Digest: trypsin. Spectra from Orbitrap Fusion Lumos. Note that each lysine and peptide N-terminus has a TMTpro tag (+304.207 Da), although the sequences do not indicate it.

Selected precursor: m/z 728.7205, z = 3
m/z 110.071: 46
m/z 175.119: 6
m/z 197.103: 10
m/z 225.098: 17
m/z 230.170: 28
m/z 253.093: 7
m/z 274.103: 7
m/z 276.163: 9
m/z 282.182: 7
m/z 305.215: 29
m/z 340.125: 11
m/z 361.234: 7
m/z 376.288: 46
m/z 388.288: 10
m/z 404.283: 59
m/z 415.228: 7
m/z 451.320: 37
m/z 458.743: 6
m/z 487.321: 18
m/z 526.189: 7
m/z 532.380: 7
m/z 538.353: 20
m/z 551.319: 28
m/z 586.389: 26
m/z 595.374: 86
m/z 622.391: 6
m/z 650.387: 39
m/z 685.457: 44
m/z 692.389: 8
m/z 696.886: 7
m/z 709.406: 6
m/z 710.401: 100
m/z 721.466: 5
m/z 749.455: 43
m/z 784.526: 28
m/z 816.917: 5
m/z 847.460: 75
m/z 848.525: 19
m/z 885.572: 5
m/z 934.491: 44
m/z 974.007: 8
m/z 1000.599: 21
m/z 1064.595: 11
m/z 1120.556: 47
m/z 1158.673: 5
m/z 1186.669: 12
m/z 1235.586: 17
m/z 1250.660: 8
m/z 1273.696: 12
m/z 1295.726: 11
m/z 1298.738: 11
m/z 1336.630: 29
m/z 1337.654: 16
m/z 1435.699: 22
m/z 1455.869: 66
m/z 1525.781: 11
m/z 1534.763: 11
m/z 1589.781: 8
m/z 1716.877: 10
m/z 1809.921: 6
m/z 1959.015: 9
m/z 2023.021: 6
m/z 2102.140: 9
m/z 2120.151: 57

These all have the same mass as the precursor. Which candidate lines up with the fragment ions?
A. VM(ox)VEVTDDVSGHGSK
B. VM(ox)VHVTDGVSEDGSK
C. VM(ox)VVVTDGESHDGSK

Choose C, VM(ox)VVVTDGESHDGSK. Matched b and y ions per candidate: 8 for A, 9 for B and 19 for C.

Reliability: 0.99
Matched peaks: 110.071 = imm. H, 197.103 = int(SH-CO), 225.098 = int(SH), 253.093 = int(HD), 274.103 = int(TDG), 305.215 = tag ion, 340.125 = int(SHD), 376.288 = a1, 404.283 = b1, 415.228 = y5-H2O++, 451.320 = y1, 458.743 = y6-H2O++, 487.321 = b2-CH4SO, 538.353 = y2, 551.319 = b2, 586.389 = b3-CH4SO, 595.374 = y3, 622.391 = a3, 650.387 = b3, 685.457 = b4-CH4SO, 692.389 = y4-H2O, 710.401 = y4, 721.466 = a4, 749.455 = b4, 784.526 = b5-CH4SO, 847.460 = y5, 848.525 = b5, 885.572 = b6-CH4SO, 934.491 = y6, 1000.599 = b7-CH4SO, 1064.595 = b7, 1120.556 = y8, 1186.669 = b9-CH4SO, 1235.586 = y9, 1250.660 = b9, 1273.696 = b10-CH4SO, 1336.630 = y10, 1435.699 = y11, 1525.781 = b12-CH4SO, 1534.763 = y12, 1589.781 = b12, 1716.877 = y14-CH4SO